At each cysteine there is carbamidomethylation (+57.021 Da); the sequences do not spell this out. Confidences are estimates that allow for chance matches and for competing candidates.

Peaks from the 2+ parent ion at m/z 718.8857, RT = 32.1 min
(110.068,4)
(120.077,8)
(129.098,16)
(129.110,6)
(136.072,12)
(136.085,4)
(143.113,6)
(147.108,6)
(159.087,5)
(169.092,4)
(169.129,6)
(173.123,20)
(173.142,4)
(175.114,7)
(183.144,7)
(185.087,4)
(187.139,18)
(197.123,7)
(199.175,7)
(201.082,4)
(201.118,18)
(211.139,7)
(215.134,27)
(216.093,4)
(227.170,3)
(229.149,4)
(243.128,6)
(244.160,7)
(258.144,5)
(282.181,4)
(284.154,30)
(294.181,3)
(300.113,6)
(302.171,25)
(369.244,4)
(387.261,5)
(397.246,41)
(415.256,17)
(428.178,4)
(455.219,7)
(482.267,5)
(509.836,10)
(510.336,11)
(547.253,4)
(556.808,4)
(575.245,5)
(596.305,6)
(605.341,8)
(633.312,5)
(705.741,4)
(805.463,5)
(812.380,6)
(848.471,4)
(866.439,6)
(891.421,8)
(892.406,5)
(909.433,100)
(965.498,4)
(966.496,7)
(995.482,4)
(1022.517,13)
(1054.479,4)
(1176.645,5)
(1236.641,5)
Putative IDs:
#1 SITLIPSENFTSK, confident
Modifications: none | Formula: C64H105N15O22 | Share of listed intensity explained: 40% | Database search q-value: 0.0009 | Taxon: Saccharomyces cerevisiae | Measured neutral mass: 1435.757 Da | Specificity: one end was not made by the enzyme | Residues the ladder does not order: S1-I2, S7-E8, N9-K13
Marked peaks:
- b3, 302.171
- a4, 387.261
- b4-H2O, 397.246
- b4, 415.256
- int. PSEN, 428.178
- y8++, 455.219
- int. PSENF, 575.245
- y5, 596.305
- y7, 812.380
- y8-H2O, 891.421
- y8-NH3, 892.406
- y8, 909.433
- y9, 1022.517
- y11, 1236.641

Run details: The sample analysed here came from Saccharomyces cerevisiae. Sample conditions: material: affinity-purified protein complexes from cell lysate; medium: YPD rich medium; time: grown to OD600 1.0; extract: anti-FLAG or IgG bead affinity purification, on-bead trypsin digest. enzyme=trypsin. For these measurements the instrument was Q Exactive HF and fragmentation was done by HCD.